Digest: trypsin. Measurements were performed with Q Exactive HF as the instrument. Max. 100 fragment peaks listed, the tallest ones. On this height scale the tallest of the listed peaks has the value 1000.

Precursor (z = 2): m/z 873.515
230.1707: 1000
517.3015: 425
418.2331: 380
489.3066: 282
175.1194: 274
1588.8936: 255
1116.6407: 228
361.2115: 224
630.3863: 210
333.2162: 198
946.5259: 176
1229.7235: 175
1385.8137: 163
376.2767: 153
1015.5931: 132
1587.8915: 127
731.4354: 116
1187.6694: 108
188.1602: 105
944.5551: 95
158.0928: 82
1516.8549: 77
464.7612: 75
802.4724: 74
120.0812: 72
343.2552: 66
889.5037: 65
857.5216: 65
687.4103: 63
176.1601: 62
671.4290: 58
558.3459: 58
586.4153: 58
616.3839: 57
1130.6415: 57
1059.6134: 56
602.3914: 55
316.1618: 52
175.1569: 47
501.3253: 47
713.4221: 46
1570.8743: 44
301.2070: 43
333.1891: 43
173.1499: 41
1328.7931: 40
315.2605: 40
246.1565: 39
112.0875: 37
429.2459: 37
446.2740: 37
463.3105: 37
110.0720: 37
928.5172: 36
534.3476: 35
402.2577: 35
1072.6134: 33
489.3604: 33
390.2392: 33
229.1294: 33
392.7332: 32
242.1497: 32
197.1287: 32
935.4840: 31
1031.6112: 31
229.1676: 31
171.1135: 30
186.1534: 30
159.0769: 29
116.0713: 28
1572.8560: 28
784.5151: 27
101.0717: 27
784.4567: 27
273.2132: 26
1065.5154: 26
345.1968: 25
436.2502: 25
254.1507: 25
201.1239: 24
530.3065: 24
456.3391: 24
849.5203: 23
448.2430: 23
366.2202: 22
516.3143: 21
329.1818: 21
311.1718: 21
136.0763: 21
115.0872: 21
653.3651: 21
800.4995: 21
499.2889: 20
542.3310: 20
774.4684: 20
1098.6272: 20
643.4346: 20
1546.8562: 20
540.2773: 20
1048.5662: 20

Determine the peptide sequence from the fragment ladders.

The precursor appears at m/z 873.515 with charge 2+; its neutral mass is 1745.015 Da.

With water plus a proton (19.018) as the starting point, the y ladder from the C-terminus reads:
y1 175.1194: +156.1016 = R
y2 246.1565: +71.0371 = A
y3 333.1891: +87.0326 = S
y4 446.2740: +113.0849 = L/I
y6 616.3839: +170.1099 = a gap that could be A + V, or G + L/I
y7 687.4103: +71.0264 = A
y8 800.4995: +113.0892 = L/I
y9 857.5216: +57.0221 = G
y10 944.5551: +87.0335 = S
y11 1015.5931: +71.0380 = A
y12 1116.6407: +101.0476 = T
y13 1229.7235: +113.0828 = L/I
y14 1328.7931: +99.0696 = V
y15 1385.8137: +57.0206 = G
MH+ minus the last y ion: 360.21 = M with the terminal +229.16

b series, reading in from the N-terminus, initial value a proton (1.007):
b1 361.2115: +360.2042 = M with the terminal +229.16
b2 418.2331: +57.0216 = G
b3 517.3015: +99.0684 = V
b4 630.3863: +113.0848 = L/I
b5 731.4354: +101.0491 = T
b6 802.4724: +71.0370 = A
b7 889.5037: +87.0313 = S
b8 946.5259: +57.0222 = G
b9 1059.6134: +113.0875 = L/I
b10 1130.6415: +71.0281 = A
b11 1187.6694: +57.0279 = G

From b 1187.6694, y 446.2740 and the neutral mass: 113.09 = L/I

The spectrum matches (tmt)-MGVITASGLAGLLSAR, whose calculated mass is 1745.007 Da. The steps do not tell L from I, so the letters chosen there are not shown by the ladders.

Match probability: 99%
Ions assigned: 230.1707 = whole tag, 517.3015 = b3+, 418.2331 = b2+, 489.3066 = a3+, 175.1194 = y1+, 1116.6407 = y12+, 361.2115 = b1+, 630.3863 = b4+, 333.2162 = a1+, 946.5259 = b8+, 1229.7235 = y13+, 1385.8137 = y15+, 1015.5931 = y11+, 731.4354 = b5+, 1187.6694 = b11+, 944.5551 = y10+, 158.0928 = y1-NH3+, 802.4724 = b6+, 889.5037 = b7+, 857.5216 = y9+, 687.4103 = y7+, 616.3839 = y6+, 1130.6415 = b10+, 1059.6134 = b9+, 602.3914 = a4+, 316.1618 = y3-NH3+, 713.4221 = b5-H2O+, 333.1891 = y3+, 1328.7931 = y14+, 246.1565 = y2+, 112.0875 = imm R-NH3, 429.2459 = y4-NH3+, 446.2740 = y4+, 928.5172 = b8-H2O+, 390.2392 = a2+, 229.1294 = y2-NH3+, 242.1497 = internal GLA, 1031.6112 = a9+, 171.1135 = internal GL, 159.0769 = internal AS, 784.4567 = b6-H2O+, 201.1239 = internal LS, 329.1818 = internal ASGL, 800.4995 = y8+, 499.2889 = b3-H2O+, 542.3310 = y5-NH3+, 1098.6272 = y12-H2O+